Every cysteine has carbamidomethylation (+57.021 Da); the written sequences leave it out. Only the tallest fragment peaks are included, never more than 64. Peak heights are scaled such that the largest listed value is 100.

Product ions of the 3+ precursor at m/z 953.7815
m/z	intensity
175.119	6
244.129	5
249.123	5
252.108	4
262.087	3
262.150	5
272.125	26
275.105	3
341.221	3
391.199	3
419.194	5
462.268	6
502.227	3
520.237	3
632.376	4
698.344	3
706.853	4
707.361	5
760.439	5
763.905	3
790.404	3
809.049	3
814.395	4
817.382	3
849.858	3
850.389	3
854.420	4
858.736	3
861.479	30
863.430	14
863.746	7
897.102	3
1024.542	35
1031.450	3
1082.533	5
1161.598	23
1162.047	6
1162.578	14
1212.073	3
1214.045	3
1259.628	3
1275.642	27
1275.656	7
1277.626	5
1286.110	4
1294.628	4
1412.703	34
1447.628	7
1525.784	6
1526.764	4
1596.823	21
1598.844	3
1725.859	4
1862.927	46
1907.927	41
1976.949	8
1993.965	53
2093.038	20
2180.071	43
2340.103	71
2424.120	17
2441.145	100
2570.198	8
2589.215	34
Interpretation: GDVFTCSVMHEALHNHYTQK[Acetyl]SISR
How sure: 90%
Other candidates: none
PTMs: acetylation on K20; Calculated mass: 2858.3228 Da; Matched intensity: 81%; Bonds covered: 20 of 23; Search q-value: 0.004; Neutral mass: 2858.323 Da; Residues whose order the peaks leave open: G1-V3, S21-I22
Assignments:
  175.119 y1
  262.150 y2
  462.268 y4
  632.376 y5
  760.439 y6
  861.479 y7
  1024.542 y8
  1161.598 y9
  1275.642 y10
  1412.703 y11
  706.853 y11++
  1525.784 y12
  1596.823 y13
  1725.859 y14
  863.430 y14++
  1862.927 y15
  1993.965 y16
  2093.038 y17
  2180.071 y18
  2340.103 y19
  2441.145 y20
  1294.628 y21++
  272.125 b3
  419.194 b4
  520.237 b5
  1447.628 b13
  849.858 b15++
  698.344 y11-NH3++
  790.404 y13-NH3++
  854.420 y14-H2O++
  1976.949 y16-NH3
  1162.047 y19-NH3++
  2424.120 y20-NH3
  1212.073 y20-H2O++
  2570.198 y21-H2O
  1286.110 y21-NH3++
  502.227 b5-H2O
  244.129 a3
  391.199 a4
  249.123 internal FT
  252.108 internal HN
  262.087 internal TC
  707.361 y11++ M+1

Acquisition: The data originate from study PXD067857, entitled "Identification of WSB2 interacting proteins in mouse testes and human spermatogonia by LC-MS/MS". Species listed for the study: Homo sapiens and Mus musculus. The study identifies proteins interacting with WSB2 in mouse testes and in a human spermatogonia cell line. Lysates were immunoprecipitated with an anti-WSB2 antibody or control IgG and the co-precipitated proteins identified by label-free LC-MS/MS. Recorded for this sample: material: spermatogonia cell line lysate; treatment: anti-WSB2 pull-down. Digestion was done with trypsin. Data were collected on Orbitrap Fusion Lumos. The software merged each recognised isotope cluster into one peak at charge 1.